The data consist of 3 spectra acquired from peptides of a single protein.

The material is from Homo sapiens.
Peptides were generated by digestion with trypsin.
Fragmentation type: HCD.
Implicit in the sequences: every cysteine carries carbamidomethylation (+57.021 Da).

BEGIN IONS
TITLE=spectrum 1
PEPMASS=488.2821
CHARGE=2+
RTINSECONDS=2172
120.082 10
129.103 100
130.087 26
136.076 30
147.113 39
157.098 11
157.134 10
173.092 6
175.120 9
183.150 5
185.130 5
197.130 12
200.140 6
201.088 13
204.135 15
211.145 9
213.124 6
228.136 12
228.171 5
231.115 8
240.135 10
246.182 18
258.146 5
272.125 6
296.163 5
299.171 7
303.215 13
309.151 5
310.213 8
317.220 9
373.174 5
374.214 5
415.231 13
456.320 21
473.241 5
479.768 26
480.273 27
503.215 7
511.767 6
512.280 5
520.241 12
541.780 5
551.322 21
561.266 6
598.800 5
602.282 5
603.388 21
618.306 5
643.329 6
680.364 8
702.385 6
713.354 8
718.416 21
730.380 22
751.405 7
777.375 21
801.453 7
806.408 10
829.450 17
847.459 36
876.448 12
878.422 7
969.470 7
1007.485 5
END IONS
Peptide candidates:
1) KQ(+0.98)DFPLVK (prob. 0.99)
Peak identities:
ion	m/z
y_1 +K	147.113
y_2 +V	246.182
y_4 +PL	456.320
y_5 +F	603.388
y_6 +D	718.416
y_7 +Q(+0.98)	847.459
b_2 +KQ(+0.98)	258.146
b_3 +D	373.174
b_4 +F	520.241
b_5 2+ +P	309.151
b_6 +L	730.380
b_7 +V	829.450
b_7 2+	415.231
y_1-H2O	129.103
y_1-NH3	130.087
y_2-H2O	228.171
b_2-H2O	240.135
b_4-NH3	503.215
b_6-NH3	713.354
a_6	702.385
a_7	801.453
precursor-NH3 2+	479.768
internal-PLV	310.213
internal-DFPL	473.241
immonium F	120.082
precursor-NH3 2+ iso1	480.273

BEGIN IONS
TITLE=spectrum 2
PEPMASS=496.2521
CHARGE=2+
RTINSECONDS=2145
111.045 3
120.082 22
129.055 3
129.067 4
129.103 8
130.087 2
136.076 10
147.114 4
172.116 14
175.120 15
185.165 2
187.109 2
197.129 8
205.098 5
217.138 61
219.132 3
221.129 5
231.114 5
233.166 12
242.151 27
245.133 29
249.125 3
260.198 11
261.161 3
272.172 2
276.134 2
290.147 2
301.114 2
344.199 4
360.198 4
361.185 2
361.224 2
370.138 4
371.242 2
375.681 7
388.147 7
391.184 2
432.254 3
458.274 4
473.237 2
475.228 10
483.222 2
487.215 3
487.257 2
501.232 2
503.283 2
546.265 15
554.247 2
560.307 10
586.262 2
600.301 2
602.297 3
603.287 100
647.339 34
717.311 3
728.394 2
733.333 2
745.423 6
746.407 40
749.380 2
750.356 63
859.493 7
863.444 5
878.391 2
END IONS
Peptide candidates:
1) GALFGANAN(+0.98)R (prob. 0.95)
Peak identities:
ion	m/z
y_1 +R	175.120
y_2 +N(+0.98)	290.147
y_3 +A	361.185
y_4 +N	475.228
y_5 +A	546.265
y_6 +G	603.287
y_7 +F	750.356
y_7 2+	375.681
y_8 +L	863.444
b_2 +GA	129.067
b_3 +L	242.151
y_6-NH3	586.262
y_7-NH3	733.333
internal-FG	205.098
internal-LF-CO	233.166
internal-LF	261.161
internal-FGA	276.134
internal-NAN(+0.98)	301.114
immonium F	120.082

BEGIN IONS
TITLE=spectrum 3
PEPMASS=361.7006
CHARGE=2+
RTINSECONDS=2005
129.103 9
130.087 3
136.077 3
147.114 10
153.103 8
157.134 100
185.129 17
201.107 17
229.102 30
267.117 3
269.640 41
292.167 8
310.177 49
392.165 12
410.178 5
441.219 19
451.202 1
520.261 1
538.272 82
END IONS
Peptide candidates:
1) AIPMYK (prob. 0.95)
Peak identities:
ion	m/z
y_1 +K	147.114
y_2 +Y	310.177
y_3 +M	441.219
y_4 +P	538.272
y_4 2+	269.640
b_2 +AI	185.129
y_1-H2O	129.103
y_1-NH3	130.087
y_2-H2O	292.167
y_4-H2O	520.261
a_2	157.134
internal-PM-CO	201.107
internal-PM	229.102
internal-PMY	392.165
immonium Y	136.077

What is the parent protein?
V-type proton ATPase subunit E 1 (ATP6V1E1, P36543).

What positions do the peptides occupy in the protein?
KQDFPLVK (138-145), AIPMYK (151-156), GALFGANANR (213-222).

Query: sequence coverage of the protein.
24/226 residues (11%).